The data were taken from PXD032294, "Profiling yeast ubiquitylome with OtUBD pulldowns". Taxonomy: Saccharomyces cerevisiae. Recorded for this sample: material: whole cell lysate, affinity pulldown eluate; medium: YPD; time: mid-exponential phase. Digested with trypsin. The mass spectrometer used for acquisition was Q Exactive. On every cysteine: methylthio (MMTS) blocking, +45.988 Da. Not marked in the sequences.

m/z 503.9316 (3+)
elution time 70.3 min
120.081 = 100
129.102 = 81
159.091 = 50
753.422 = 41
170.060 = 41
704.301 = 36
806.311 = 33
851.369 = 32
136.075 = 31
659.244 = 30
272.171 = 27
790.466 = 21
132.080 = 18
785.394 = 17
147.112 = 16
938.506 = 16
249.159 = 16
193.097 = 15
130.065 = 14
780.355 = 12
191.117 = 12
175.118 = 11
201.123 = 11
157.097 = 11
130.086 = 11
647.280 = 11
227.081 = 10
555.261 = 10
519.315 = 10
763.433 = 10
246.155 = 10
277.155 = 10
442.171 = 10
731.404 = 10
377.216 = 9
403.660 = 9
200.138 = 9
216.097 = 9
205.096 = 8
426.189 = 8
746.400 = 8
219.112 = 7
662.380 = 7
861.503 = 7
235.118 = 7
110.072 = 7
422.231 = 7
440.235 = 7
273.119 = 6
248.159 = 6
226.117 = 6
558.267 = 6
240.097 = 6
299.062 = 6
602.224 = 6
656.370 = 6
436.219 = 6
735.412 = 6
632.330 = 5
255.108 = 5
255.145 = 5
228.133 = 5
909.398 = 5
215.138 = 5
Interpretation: WGTNLGQPHSLATK
Conf.: 0.90
Mods: none
Calculated mass: 1508.7736 Da
Cleavages seen: 6 of 13
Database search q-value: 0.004
Source protein: Small ribosomal subunit protein uS5 (RPS2, P25443)
Species: Saccharomyces cerevisiae
Precursor neutral mass: 1508.773 Da
Termini: one end was not made by the enzyme
Stretches of unproven order: W1-L5, G6-Q7, S10-A12
Matched peaks:
* 129.102 = y1-H2O
* 159.091 = imm(W)
* 753.422 = y7
* 147.112 = y1
* 938.506 = y9
* 130.086 = y1-NH3
* 519.315 = y5
* 442.171 = b4-NH3
* 377.216 = y7²⁺
* 110.072 = imm(H)
* 248.159 = y2
* 656.370 = y6
* 735.412 = y7-H2O